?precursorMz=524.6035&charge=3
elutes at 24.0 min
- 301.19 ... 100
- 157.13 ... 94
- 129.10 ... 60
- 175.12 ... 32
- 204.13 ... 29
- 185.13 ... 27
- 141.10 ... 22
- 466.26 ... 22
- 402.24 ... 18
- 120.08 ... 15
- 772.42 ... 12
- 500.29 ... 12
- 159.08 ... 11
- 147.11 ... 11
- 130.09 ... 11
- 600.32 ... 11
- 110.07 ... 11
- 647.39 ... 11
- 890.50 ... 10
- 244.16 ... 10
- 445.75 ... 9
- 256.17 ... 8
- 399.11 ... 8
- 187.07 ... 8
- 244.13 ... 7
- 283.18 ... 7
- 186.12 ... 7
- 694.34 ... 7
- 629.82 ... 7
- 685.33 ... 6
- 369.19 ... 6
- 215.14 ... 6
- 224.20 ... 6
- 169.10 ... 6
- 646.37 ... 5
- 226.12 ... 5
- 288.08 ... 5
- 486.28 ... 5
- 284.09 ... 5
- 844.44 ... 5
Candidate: ALEGDDAKGEAITPK[Carbamidomethyl], probability 0.30
Observed mass: 1570.789 Da
Annotated peaks: y1 (204.13); y2 (301.19); y3 (402.24); y7 (772.42); y9++ (486.28); y12++ (629.82); y13++ (694.34); b2 (185.13); y1-H2O (186.12); y2-H2O (283.18); y13-H2O++ (685.33); a2 (157.13); int(EG-CO) (159.08); int(EG) (187.07); int(IT) (215.14); int(GDD) (288.08)

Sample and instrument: The origin of the sample is Streptomyces peucetius subsp. caesius. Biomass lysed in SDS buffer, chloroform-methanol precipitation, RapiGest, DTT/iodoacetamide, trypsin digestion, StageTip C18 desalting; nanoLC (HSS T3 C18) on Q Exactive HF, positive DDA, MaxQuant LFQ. Protease for the digest: trypsin. Instrument = Q Exactive HF; fragmentation = HCD.